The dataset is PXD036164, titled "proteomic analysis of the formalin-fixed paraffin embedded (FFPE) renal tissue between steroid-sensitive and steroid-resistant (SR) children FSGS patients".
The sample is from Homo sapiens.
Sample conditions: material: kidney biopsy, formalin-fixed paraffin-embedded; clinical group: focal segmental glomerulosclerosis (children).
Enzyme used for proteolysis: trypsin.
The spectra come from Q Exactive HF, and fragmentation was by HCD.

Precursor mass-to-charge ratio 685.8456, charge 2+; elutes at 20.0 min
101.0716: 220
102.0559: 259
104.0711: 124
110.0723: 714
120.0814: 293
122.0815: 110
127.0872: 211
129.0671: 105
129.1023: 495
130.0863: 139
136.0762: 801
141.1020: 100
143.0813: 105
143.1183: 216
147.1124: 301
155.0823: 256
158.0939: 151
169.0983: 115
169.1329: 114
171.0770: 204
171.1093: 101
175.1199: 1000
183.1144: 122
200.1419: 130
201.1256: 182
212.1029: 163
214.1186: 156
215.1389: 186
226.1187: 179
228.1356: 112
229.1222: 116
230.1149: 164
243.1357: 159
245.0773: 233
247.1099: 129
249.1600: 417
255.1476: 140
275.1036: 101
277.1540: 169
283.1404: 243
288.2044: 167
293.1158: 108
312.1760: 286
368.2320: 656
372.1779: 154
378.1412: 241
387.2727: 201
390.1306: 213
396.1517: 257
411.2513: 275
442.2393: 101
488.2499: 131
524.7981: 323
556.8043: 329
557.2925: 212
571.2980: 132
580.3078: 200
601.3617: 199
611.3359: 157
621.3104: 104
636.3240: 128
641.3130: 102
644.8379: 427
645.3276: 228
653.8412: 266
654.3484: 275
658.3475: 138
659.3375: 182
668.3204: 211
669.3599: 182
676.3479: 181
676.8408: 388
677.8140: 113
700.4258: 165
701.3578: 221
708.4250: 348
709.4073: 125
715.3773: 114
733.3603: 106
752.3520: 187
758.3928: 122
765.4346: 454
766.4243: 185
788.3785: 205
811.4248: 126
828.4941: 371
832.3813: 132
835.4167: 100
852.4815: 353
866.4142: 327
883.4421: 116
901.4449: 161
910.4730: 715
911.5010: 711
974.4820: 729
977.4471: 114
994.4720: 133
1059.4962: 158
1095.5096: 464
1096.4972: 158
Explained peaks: 101.0716 immonium Q, 102.0559 a1, 110.0723 immonium H, 158.0939 y1-NH3, 175.1199 y1, 378.1412 b3-H2O, 387.2727 y3, 396.1517 b3, 524.7981 y9-CH4SO++, 556.8043 y9++, 601.3617 y5, 621.3104 y10++, 653.8412 precursor-CH4SO++, 654.3484 precursor-CH4SO++ isotope, 676.8408 precursor-H2O++, 700.4258 y6, 828.4941 y7
Peptide matches:
  EEHM(ox)QVVDLVR: 99%
Chemical formula: C57H95N17O20S
Explained intensity: 23%
Backbone bonds with an ion: 8 of 10
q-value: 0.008
Taxon: Homo sapiens
Measured neutral mass: 1369.677 Da